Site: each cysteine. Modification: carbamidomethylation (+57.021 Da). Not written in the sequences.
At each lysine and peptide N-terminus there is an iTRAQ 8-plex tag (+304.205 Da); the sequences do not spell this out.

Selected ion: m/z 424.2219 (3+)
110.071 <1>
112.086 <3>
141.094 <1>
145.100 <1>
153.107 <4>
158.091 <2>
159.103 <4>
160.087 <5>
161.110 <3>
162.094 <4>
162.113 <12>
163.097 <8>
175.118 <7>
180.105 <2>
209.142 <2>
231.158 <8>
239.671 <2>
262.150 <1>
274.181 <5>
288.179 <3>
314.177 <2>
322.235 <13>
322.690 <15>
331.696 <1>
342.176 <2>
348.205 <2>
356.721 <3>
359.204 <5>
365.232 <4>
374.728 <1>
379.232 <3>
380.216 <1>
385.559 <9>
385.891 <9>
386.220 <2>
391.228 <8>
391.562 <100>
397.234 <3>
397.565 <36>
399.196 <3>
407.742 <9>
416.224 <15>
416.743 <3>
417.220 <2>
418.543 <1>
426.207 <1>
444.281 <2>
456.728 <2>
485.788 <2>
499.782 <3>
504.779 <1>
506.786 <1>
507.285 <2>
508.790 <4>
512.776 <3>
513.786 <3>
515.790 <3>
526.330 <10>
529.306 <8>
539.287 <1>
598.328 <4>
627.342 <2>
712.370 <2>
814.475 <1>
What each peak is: 175.118 -> y1 +R | 262.150 -> y2 +S | 359.204 -> y3 +P | 180.105 -> y3++ | 416.224 -> y4 +G | 529.306 -> y5 +L | 231.158 -> b1++ +R | 288.179 -> b2++ +N | 456.728 -> b5++ +S(ph)LG | 158.091 -> y1-NH3 | 342.176 -> y3-NH3 | 399.196 -> y4-NH3 | 598.328 -> y6-H3PO4 | 712.370 -> y7-H3PO4 | 322.690 -> b3-H3PO4++ | 379.232 -> b4-H3PO4++ | 814.475 -> b5-H3PO4 | 407.742 -> b5-H3PO4++ | 499.782 -> b7-H3PO4++ | 391.562 -> prec-H3PO4+++ | 418.543 -> prec-NH3+++ | 112.086 -> imm. R-NH3 | 417.220 -> y4 iso1
Ranking:
1. RNS(ph)LGPSR - confident
Modifications: phosphorylation on S3; Monoisotopic mass: 1269.6498 Da; Mass error: -4.6 ppm; Backbone bonds with an ion: 7 of 7; Measured neutral mass: 1269.644 Da

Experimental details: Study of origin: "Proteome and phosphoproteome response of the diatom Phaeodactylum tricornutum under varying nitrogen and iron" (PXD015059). The sample derives from Phaeodactylum tricornutum. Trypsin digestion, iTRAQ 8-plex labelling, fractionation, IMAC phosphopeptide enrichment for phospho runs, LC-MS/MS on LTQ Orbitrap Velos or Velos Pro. Sample details: material: cells; fraction: fraction 2. Instrument used: LTQ Orbitrap Velos.